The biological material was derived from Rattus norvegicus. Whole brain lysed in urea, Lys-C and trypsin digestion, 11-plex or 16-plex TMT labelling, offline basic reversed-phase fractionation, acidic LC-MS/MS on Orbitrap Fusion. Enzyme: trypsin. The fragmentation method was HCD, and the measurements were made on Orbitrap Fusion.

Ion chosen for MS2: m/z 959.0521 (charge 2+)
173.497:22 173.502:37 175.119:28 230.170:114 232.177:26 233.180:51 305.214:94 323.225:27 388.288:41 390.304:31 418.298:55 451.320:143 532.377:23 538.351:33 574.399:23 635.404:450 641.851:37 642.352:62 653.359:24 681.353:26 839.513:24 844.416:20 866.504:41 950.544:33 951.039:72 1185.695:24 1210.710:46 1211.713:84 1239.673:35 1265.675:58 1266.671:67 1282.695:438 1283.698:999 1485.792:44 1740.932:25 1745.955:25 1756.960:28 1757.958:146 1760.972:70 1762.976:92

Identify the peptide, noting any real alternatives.
[+304.2071]-IRYESLTDPSK[+304.2071]
Estimated confidence: almost certain

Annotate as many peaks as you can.
tag ion at 305.214 | a1+ at 390.304 | b1+ at 418.298 | y1+ at 451.320 | y2+ at 538.351 | b2+ at 574.399 | y3+ at 635.404 | b8++ at 641.851 | b4+ at 866.504 | precursor-NH3++ at 950.544 | precursor-NH3++ 13C at 951.039 | b8-NH3+ at 1265.675 | b8-NH3+ 13C at 1266.671 | b8+ at 1282.695

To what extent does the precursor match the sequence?
+1.7 ppm, based on a calculated m/z of 959.0505.

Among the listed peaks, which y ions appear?
y1, y2 and y3.